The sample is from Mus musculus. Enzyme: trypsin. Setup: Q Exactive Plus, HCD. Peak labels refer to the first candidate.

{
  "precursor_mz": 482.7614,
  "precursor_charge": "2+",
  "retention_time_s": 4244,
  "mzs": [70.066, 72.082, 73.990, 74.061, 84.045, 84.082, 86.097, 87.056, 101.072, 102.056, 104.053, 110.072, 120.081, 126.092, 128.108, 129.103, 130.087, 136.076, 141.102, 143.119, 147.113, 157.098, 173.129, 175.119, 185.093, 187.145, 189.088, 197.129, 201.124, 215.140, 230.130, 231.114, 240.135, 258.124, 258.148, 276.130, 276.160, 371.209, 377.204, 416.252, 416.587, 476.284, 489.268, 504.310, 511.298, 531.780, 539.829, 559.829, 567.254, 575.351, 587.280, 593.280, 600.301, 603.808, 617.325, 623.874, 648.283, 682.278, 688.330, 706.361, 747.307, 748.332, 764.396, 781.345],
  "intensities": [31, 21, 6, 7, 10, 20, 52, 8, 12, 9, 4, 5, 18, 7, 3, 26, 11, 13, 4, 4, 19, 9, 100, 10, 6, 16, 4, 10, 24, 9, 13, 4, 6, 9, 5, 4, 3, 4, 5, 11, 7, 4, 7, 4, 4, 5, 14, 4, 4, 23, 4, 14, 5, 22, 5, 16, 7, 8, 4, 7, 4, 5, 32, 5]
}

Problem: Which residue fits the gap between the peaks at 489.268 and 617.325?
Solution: Observed 128.057, residue mass 128.059, matched to glutamine (Q).

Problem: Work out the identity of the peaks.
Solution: 147.113 [y_1]; 489.268 [y_4]; 617.325 [y_5]; 764.396 [y_6]; 201.124 [b_2]; 129.103 [y_1-H2O]; 130.087 [y_1-NH3]; 600.301 [y_5-NH3]; 587.280 [b_5-H2O]; 74.061 [a_1]; 173.129 [a_2]; 72.082 [imm(V)]; 84.045 [imm(E-H2O)]; 84.082 [imm(K-NH3)]; 87.056 [imm(N)]; 101.072 [imm(Q)]; 102.056 [imm(E)]; 120.081 [imm(F)]

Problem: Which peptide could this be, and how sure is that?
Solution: TVFQENVK (prob. 98%)

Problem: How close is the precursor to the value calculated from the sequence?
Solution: Since the calculated m/z is 482.7585, the error works out to +5.9 ppm.

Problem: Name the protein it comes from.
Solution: E3 ubiquitin-protein ligase HERC2 (Herc2, Q4U2R1), residues 158 to 165; it is shared, with other genes numbering 1.

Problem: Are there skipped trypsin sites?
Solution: No, none.